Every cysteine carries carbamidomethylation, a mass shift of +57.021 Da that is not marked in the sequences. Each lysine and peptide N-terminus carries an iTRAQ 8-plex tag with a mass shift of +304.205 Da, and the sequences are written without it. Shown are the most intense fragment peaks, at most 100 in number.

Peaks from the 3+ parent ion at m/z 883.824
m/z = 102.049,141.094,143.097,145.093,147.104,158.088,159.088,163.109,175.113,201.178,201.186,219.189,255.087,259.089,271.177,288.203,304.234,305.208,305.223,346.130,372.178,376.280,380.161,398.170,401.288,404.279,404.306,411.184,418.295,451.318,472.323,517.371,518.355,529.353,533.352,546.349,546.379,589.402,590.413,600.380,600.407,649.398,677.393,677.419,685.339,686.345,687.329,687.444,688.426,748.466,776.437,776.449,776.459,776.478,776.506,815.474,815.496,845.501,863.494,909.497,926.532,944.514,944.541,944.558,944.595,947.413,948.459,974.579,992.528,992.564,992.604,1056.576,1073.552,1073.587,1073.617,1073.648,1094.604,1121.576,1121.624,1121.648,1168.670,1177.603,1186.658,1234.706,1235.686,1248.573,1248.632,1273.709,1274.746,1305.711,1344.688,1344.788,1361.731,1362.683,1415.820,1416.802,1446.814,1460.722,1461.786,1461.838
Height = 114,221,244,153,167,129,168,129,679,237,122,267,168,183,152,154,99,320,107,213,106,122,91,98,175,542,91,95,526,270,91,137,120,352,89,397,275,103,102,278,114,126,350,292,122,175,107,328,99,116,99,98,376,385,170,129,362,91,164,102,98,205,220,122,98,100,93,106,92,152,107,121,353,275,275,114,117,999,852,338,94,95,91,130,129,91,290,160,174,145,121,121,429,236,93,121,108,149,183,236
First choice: IQMVSEEIAASLEEQSAGALLR (0.99)
Monoisotopic mass: 2648.3998 Da; Share of listed intensity explained: 28%; Backbone bonds with an ion: 17 of 21; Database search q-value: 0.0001; Order not shown by the fragments: I8-A9, A10-S11, Q15-S16, L21-R22
Marked peaks: 288.203 [y2] | 401.288 [y3] | 472.323 [y4] | 529.353 [y5] | 600.380 [y6] | 815.474 [y8] | 944.514 [y9] | 1073.552 [y10] | 1186.658 [y11] | 1344.688 [y13] | 418.295 [b1] | 546.349 [b2] | 677.393 [b3] | 776.459 [b4] | 863.494 [b5] | 992.528 [b6] | 1121.576 [b7] | 1305.711 [b9] | 271.177 [y2-NH3] | 518.355 [a2] | 649.398 [a3] | 748.466 [a4]

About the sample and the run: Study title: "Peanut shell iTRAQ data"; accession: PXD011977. Sample source (organism): Arachis hypogaea. Sample details: run type: fraction series; material: shell; extract: high-pH reversed-phase peptide fraction; itraq channels: mixed treatment conditions. Proteolysis: trypsin. The peptides were measured on TripleTOF 5600.